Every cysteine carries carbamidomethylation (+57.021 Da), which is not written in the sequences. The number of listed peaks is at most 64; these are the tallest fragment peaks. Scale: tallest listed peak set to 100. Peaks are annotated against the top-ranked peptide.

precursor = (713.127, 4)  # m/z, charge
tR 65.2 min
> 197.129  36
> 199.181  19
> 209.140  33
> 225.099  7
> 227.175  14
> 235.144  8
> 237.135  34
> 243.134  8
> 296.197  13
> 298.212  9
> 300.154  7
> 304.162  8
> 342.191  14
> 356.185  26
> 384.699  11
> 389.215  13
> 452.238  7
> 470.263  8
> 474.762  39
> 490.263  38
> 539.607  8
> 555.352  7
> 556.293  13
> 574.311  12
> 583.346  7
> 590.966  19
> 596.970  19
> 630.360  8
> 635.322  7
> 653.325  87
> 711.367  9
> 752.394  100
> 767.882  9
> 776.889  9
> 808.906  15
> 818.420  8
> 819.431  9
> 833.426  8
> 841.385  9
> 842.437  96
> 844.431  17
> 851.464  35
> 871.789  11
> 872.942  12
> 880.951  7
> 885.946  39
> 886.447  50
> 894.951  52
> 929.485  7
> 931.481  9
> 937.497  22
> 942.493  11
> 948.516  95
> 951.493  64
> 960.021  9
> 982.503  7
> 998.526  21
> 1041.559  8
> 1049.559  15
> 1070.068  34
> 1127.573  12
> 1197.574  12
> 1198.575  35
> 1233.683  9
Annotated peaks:
y(3) 389.215
y(4) 490.263
y(5) 653.325
y(6) 752.394
y(7) 851.464
y(8) 948.516
y(8)(2+) 474.762
y(11) 1233.683
y(17)(2+) 960.021
y(18)(2+) 1041.559
y(19)(2+) 1070.068
y(23)(3+) 871.789
b(2) 237.135
b(5) 574.311
b(6) 711.367
b(6)(2+) 356.185
b(7)(2+) 384.699
b(14)(2+) 808.906
b(14)(3+) 539.607
b(15)(2+) 844.431
b(16)(2+) 894.951
b(16)(3+) 596.970
b(17)(2+) 951.493
b(19)(2+) 1049.559
y(8)-NH3 931.481
b(16)-H2O(2+) 885.946
b(17)-H2O(2+) 942.493
a(2) 209.140
int(PV) 197.129
int(HS) 225.099
int(PVV) 296.197
b(16)-H2O(2+) M+1 886.447
Matches:
#1 HVHSLHGYFLRPGDATLPVVYTVDR | 0.99
Calculated monoisotopic mass: 2848.4773 Da | Matched intensity: 68% | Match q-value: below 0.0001 | Source protein: Acyl-CoA thioesterase 2 (tesB, Q1D5R3) | Protein positions: 56-80 | Taxon: Myxococcus xanthus | Measured neutral mass: 2848.479 Da

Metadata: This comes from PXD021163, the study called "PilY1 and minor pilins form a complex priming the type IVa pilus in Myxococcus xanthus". Source organism: Myxococcus xanthus DK 1622. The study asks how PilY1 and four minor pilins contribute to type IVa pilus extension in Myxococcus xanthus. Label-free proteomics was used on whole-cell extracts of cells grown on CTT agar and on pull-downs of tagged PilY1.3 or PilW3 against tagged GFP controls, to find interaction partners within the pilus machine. Experimental condition: strain: DK1622 derivative. The proteins underwent trypsin digestion. Measurements were performed with Q Exactive as the instrument.